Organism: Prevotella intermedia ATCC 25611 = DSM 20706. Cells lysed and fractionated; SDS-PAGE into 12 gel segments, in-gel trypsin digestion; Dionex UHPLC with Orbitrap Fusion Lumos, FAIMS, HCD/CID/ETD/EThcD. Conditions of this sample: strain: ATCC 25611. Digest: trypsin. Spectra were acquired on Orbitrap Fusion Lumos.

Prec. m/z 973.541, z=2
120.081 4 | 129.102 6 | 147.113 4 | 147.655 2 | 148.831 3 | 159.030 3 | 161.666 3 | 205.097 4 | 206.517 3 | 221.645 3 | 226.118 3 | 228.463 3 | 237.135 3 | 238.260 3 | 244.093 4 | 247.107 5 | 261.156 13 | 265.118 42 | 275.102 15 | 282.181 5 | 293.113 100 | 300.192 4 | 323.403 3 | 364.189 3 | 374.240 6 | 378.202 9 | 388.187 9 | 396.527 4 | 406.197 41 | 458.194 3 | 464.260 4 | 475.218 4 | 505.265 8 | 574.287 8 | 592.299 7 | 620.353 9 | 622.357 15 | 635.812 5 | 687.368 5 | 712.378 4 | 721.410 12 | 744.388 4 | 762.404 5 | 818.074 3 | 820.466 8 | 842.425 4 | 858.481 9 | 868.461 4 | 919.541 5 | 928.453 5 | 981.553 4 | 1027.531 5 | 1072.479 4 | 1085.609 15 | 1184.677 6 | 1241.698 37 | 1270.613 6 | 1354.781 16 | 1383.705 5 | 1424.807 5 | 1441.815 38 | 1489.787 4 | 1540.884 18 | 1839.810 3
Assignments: 120.08: F immonium, 129.10: y1-H2O, 147.11: y1, 237.14: int(HV), 261.16: y2, 265.12: a2, 275.10: b2-H2O, 282.18: int(IVS-H2O), 293.11: b2, 300.19: int(IVS), 374.24: y3, 378.20: a3, 388.19: b3-H2O, 406.20: b3, 464.26: int(VLNH), 505.27: b4, 574.29: b5-H2O, 592.30: b5, 622.36: y5, 687.37: b6-H2O, 744.39: b7-H2O, 762.40: b7, 858.48: y7, 1085.61: y9, 1184.68: y10, 1241.70: y11, 1354.78: y12, 1441.82: y13, 1540.88: y14
Proposed peptides:
#1 [Acetyl]-SYIVSLGVLNHVFTLNK (prob. 0.85)
PTMs: acetylation on the N-terminus; Elemental formula: C91H144N22O25; Calculated mass: 1945.0673 Da; Share of listed intensity explained: 75%; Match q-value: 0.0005; Neutral mass: 1945.067 Da